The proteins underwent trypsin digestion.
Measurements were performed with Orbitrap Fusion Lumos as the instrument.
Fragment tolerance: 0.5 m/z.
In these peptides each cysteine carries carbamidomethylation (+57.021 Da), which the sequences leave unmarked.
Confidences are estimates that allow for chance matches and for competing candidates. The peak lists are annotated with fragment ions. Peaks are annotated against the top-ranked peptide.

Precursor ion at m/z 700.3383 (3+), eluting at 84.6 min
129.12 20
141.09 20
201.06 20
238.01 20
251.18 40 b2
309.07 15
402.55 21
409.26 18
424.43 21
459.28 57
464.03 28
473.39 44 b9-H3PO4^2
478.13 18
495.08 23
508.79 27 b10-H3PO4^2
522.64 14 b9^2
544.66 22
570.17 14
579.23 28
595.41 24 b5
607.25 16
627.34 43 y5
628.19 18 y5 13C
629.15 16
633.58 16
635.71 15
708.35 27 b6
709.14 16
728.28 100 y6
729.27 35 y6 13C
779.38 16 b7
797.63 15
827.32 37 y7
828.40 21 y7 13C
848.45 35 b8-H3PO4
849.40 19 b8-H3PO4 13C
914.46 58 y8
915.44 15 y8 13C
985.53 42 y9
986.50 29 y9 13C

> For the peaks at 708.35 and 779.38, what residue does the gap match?
The peaks are 71.03 apart, matching alanine (A) with residue mass 71.04.

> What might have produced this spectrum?
IHSEQLAS(ph)PAASVTYTTSR (99%)

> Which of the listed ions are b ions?
b2, b5, b6, b7 and b9.